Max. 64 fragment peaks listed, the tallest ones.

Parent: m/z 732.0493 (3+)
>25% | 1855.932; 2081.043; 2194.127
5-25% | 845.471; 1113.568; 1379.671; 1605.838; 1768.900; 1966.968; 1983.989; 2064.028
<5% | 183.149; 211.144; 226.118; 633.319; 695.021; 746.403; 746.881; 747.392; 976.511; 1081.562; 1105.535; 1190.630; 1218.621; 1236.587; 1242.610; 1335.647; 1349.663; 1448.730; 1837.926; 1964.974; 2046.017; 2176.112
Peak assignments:
  633.319 y5
  746.403 y6 +I
  845.471 y7 +V
  976.511 y8 +M
  1113.568 y9 +H
  1242.610 y10 +E
  1379.671 y11 +H
  746.881 y12++ +I
  1605.838 y13 +L
  1768.900 y14 +Y
  1855.932 y15 +S
  1983.989 y16 +Q
  2081.043 y17 +P
  211.144 b2 +LP
  1081.562 b9
  1218.621 b10 +H
  1349.663 b11 +M
  1448.730 b12 +V
  1837.926 y15-H2O
  1966.968 y16-NH3
  2064.028 y17-NH3
  183.149 a2
  1190.630 a10
  2194.127 prec
  226.118 internal-PQ
Proposed peptides:
1. LPQSYLIHEHMVITDRIE: 0.99
Molecular formula: C98H156N26O29S | Monoisotopic mass: 2193.1252 Da | Precursor error: +0.4 ppm | Backbone bonds with an ion: 13 of 17 | Protein match: Integral membrane protein 2B (ITM2B, Q3T0P7) | Neutral mass: 2193.126 Da

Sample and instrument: organism=Bos taurus. No digest: the peptides were measured without adding a protease.